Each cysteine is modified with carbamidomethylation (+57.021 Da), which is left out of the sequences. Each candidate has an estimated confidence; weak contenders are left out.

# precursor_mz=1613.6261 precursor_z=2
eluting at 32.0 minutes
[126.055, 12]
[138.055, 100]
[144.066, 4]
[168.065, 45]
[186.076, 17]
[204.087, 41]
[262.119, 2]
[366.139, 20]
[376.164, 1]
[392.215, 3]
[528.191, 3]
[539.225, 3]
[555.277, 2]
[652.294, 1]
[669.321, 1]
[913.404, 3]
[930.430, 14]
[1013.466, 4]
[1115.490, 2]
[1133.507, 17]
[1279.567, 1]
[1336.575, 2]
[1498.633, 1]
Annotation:
138.055,HexNAc fragment
168.065,HexNAc-2H2O
204.087,HexNAc
366.139,HexHexNAc
186.076,HexNAc-H2O
1133.507,Y1
930.430,Y0
144.066,HexNAc fragment
528.191,Hex2HexNAc
539.225,b4
392.215,y4
555.277,y5
262.119,b2
1498.633,Y3
652.294,y6-NH3
376.164,b3
669.321,y6
1279.567,Y1+Fuc
Peptide: NFN(HexNAc5Hex7Fuc1)YSASK
Conf.: probable, 90%
Alternative assignments: nothing close
Molecular formula: C129H204N16O78
Theoretical neutral mass: 3225.2488 Da
Intensity explained: 92%
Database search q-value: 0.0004

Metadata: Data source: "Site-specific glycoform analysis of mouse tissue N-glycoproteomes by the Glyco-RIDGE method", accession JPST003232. Material from Mus musculus was analysed. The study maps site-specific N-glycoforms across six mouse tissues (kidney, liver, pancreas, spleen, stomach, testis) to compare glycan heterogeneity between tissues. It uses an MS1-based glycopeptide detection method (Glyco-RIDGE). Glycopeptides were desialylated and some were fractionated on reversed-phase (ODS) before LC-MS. Conditions of this sample: material: pancreas. Proteolysis: trypsin. Instrument = LTQ Orbitrap Velos.